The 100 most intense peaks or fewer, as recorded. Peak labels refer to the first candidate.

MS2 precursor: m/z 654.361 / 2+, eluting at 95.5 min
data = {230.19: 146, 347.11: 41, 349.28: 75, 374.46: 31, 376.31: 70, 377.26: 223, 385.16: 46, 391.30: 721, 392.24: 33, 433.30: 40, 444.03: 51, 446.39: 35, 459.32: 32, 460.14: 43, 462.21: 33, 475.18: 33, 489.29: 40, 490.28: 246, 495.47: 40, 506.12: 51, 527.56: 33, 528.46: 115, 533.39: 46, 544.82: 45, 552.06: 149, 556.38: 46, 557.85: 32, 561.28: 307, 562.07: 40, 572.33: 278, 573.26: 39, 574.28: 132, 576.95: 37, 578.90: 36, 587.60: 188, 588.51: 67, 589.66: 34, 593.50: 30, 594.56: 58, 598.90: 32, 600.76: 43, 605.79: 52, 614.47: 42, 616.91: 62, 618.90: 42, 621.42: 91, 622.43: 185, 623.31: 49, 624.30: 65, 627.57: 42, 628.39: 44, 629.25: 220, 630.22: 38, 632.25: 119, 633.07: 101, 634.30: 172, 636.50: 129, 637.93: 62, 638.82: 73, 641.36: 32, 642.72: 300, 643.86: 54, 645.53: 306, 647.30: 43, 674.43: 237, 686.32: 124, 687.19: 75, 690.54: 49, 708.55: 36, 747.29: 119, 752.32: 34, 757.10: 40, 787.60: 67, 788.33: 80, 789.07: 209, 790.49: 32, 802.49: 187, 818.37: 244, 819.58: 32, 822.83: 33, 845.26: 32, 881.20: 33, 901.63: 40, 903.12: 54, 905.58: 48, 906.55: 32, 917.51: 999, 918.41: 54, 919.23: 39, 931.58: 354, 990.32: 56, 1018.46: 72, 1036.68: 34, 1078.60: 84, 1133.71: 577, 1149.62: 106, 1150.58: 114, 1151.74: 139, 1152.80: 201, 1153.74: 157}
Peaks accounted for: 391.30 (y_3), 506.12 (y_4), 634.30 (y_5), 747.29 (y_6), 818.37 (y_7), 931.58 (y_8), 377.26 (b_1), 490.28 (b_2), 561.28 (b_3), 674.43 (b_4), 802.49 (b_5), 917.51 (b_6), 1133.71 (b_8), 349.28 (a_1), 533.39 (a_3), 645.53 (precursor-H2O++), 392.24 (y_3 M+1), 918.41 (b_6 M+1)
Candidate sequences:
1. (+229.16)-FLAIQDTDR, 99%
Modifications: a TMT 6/10/11-plex tag on the N-terminus; Monoisotopic mass: 1306.7084 Da; Matched intensity: 45%; Backbone bonds with an ion: 7 of 8; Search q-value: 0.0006; Observed mass: 1306.707 Da

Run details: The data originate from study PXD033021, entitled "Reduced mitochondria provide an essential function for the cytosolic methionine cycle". Source species: Paratrimastix pyriformis. Sample details: material: cells; tmt channels: differential centrifugation subcellular fractions (LOPIT). Proteins were subjected to digestion with trypsin. MS instrument: Orbitrap Fusion | fragmentation: CID. Fragment masses are of low resolution, good to about 0.5 m/z.